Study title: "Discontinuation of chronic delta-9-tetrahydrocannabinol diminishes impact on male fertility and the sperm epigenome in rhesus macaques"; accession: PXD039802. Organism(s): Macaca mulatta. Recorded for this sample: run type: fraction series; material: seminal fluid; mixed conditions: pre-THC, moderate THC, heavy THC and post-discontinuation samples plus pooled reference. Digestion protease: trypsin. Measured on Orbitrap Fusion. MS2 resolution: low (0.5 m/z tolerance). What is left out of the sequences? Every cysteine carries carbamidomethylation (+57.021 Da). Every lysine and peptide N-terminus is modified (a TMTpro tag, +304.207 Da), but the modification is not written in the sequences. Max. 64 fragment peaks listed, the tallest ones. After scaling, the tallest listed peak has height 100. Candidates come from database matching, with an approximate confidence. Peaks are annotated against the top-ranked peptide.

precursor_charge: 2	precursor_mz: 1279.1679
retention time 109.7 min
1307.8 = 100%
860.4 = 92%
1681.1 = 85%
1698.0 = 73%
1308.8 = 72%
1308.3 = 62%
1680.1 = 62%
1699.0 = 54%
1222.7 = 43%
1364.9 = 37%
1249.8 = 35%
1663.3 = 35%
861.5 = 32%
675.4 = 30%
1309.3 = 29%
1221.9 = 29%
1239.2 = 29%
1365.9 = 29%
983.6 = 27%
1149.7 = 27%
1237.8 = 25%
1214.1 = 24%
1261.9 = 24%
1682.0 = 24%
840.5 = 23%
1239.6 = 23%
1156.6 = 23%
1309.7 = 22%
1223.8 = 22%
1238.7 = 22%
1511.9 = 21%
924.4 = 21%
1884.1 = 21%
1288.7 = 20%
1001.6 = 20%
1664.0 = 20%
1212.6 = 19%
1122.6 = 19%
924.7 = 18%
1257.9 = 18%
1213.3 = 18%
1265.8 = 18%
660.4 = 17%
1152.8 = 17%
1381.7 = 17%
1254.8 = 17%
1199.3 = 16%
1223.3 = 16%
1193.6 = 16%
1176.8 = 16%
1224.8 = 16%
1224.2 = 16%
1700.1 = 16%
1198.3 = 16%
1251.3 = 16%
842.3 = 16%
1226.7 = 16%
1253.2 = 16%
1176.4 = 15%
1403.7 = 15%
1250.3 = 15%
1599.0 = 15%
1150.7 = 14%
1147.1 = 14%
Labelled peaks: b4 at 675.4 | y7-H2O at 842.3 | y7 at 860.4 | y7 13C at 861.5 | b8 at 1152.8 | y10 at 1193.6 | a9 at 1237.8 | b9 at 1265.8 | b10 at 1364.9 | b10 13C at 1365.9 | b11 at 1511.9 | b12 at 1599.0 | b13-H2O at 1680.1 | b13 at 1698.0 | b13 13C at 1699.0
Call: SLGLPENHIVFSVPIDQCID [85%]
Modified residues: only the fixed ones
Chemical formula: C108[13C]7H182N26[15N]2O35S
Calculated monoisotopic mass: 2556.3219 Da
Bonds covered: 7 of 19
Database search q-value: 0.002
Order not fixed by the main ion series: S1-L4, P5-H8, P14-D20